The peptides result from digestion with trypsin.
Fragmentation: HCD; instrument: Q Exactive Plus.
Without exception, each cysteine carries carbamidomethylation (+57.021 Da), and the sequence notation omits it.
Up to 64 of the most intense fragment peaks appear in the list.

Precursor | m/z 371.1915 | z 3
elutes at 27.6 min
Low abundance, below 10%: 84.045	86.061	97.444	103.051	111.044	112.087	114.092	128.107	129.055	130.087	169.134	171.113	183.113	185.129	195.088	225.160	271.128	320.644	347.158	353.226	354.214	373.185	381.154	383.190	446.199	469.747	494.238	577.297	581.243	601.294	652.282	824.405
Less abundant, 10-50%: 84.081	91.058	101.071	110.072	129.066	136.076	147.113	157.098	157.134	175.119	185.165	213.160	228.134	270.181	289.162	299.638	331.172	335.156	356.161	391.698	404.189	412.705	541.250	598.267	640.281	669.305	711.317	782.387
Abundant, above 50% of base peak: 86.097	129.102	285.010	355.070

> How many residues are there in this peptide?
It has 9 residues.

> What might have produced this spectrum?
LLWTGHDNR (prob. 0.99)

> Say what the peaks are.
imm L/I	86.097
y2	289.162
y5	598.267
y1	175.119
imm H	110.072
y3	404.189
y5^2+	299.638
y4	541.250
y4^2+	271.128
imm R-NH3	112.087
y5-NH3	581.243

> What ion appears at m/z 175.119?
m/z 175.119 represents y1, namely the last residue (R), charge 1+.

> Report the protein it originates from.
cAMP-dependent protein kinase catalytic subunit PRKX (Prkx, Q922R0), residues 109 to 117.

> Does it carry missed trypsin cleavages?
There are none.